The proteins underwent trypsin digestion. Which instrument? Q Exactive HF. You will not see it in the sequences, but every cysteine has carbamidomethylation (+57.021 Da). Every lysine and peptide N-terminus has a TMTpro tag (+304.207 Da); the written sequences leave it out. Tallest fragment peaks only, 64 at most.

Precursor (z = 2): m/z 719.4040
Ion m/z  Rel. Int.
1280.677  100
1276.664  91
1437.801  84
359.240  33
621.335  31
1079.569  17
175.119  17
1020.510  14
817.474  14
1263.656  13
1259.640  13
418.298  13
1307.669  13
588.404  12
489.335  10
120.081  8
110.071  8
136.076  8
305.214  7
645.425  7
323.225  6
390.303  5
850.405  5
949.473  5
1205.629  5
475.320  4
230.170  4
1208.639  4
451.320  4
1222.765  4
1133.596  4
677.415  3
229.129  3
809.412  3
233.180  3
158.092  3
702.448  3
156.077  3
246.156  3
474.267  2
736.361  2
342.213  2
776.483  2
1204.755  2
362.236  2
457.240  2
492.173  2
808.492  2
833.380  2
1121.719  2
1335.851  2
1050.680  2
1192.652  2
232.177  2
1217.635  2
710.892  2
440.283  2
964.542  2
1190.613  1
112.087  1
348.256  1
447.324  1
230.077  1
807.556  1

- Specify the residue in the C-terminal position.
  Arginine (R)

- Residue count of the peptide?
  10 residues.

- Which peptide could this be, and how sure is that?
  LAVNDFDLAR (secure, 99%)

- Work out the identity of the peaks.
  175.12,y(1)
246.16,y(2)
359.24,y(3)
474.27,y(4)
621.34,y(5)
736.36,y(6)
850.41,y(7)
949.47,y(8)
1020.51,y(9)
418.30,b(1)
489.34,b(2)
588.40,b(3)
702.45,b(4)
817.47,b(5)
964.54,b(6)
1079.57,b(7)
1192.65,b(8)
158.09,y(1)-NH3
229.13,y(2)-NH3
342.21,y(3)-NH3
457.24,y(4)-NH3
833.38,y(7)-NH3
390.30,a(1)
710.89,parent-NH3²⁺
1437.80,parent
492.17,int. NDFD
112.09,Imm-R-NH3
120.08,Imm-F
305.21,cleaved tag